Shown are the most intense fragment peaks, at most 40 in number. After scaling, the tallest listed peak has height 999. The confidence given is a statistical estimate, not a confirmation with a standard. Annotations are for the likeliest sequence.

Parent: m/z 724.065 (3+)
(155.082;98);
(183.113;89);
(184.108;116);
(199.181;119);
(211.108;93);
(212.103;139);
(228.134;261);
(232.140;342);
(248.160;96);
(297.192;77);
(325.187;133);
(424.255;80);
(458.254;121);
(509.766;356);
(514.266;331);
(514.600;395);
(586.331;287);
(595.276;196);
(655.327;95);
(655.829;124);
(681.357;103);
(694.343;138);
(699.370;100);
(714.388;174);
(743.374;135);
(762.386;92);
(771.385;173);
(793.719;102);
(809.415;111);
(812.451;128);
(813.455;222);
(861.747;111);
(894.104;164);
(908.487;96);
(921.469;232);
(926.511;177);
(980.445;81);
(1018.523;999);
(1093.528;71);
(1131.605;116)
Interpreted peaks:
y2 +TK 248.16
y5 +SME 595.28
y6 +V 694.34
y9 +GGL 921.47
y10 +P 1018.52
y10++ 509.77
y11 +L 1131.61
b2 +LN 228.13
b3 +P 325.19
b2-NH3 211.11
b8-H2O 809.42
b9-H2O 908.49
a3 297.19
internal-PG 155.08
internal-NP-CO 184.11
internal-NP 212.10
internal-PGGLV 424.26
Ranking:
- LNPSLSQSVILPGGLVSMETK: fairly confident, 90%
Modifications: none
Formula: C95H164N24O31S
Matched intensity: 47%
Bond coverage: 8 of 20
Protein match: Transcription factor 20 (Tcf20, Q9EPQ8)
Taxon: Mus musculus
Precursor neutral mass: 2169.173 Da
Residues the ladder does not order: L1-N2, S4-I10, G13-L15, S17-E19, T20-K21

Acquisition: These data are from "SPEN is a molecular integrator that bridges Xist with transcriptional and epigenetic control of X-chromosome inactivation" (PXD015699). Sample organism: Mus musculus. Recorded for this sample: material: nuclear extract; extract: GFP-trap immunoprecipitate. Protease used: trypsin. Fragmentation by HCD; spectra measured on Q Exactive HF-X.